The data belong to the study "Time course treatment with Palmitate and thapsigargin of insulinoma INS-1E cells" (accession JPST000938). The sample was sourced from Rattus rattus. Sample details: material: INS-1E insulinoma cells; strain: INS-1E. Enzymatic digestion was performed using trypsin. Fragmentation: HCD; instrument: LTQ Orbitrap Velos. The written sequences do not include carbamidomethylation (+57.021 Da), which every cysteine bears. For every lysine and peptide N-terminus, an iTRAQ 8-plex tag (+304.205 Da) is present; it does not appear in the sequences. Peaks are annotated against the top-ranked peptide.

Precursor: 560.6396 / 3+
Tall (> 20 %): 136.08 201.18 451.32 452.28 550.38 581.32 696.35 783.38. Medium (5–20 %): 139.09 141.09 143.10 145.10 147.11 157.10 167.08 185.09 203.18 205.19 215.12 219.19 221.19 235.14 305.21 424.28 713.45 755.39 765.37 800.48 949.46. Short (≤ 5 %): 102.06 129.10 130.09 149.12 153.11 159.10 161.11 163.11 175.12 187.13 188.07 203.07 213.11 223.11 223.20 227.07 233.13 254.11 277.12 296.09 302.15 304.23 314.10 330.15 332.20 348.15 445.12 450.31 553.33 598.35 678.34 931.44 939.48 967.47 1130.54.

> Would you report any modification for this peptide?
Modifications to report: none.

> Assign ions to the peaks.
102.06 = imm E | 136.08 = imm Y | 157.10 = internal SP-CO | 167.08 = internal SP-H2O | 185.09 = internal SP | 203.07 = internal DS | 305.21 = tag ion | 330.15 = internal PSY-H2O | 348.15 = internal PSY | 424.28 = a(1) | 451.32 = y(1) | 452.28 = b(1) | 550.38 = y(2) | 553.33 = a(2) | 581.32 = b(2) | 678.34 = b(3)-H2O | 696.35 = b(3) | 713.45 = y(3) | 755.39 = a(4) | 765.37 = b(4)-H2O | 783.38 = b(4) | 800.48 = y(4) | 939.48 = a(6) | 949.46 = b(6)-H2O | 967.47 = b(6) | 1130.54 = b(7)

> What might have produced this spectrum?
FEDSPSYVK (0.99)

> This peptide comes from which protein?
SWI/SNF related, matrix associated, actin dependent regulator of chromatin, subfamily a, member 5 (Smarca5, A0A8I5ZQQ5, Rattus norvegicus), residues 167 to 175.

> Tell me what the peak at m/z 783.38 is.
m/z 783.38 corresponds to b(4), i.e. the first 4 residues (FEDS), charge 1+.

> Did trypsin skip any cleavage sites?
It has none.